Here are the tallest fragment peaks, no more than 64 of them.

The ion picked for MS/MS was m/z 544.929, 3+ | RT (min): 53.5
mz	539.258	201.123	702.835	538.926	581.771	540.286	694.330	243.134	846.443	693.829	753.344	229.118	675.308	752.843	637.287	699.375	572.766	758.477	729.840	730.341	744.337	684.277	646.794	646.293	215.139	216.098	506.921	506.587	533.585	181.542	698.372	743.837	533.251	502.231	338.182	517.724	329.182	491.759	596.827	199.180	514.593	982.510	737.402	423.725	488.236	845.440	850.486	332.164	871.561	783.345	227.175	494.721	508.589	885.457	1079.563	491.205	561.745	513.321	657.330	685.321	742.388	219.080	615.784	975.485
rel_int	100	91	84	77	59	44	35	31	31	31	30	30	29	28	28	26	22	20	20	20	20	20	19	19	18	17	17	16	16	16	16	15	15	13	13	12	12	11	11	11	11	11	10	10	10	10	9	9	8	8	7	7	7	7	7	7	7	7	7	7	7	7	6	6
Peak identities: none made
Interpretation: no reliable match

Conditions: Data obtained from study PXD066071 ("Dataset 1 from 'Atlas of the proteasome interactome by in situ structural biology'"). The sample derives from Homo sapiens. Cells crosslinked with SDA and UV, streptavidin pull-down, TEV elution, digestion; peptides fractionated by size exclusion (Superdex 30) then SCX; Orbitrap Eclipse, BoxCar acquisition, optional FAIMS. Conditions of this sample: treatment: in situ SDA crosslinking with UV; fraction: SEC fraction 9. Peptides were produced with trypsin as the protease. Instrument | Orbitrap Eclipse.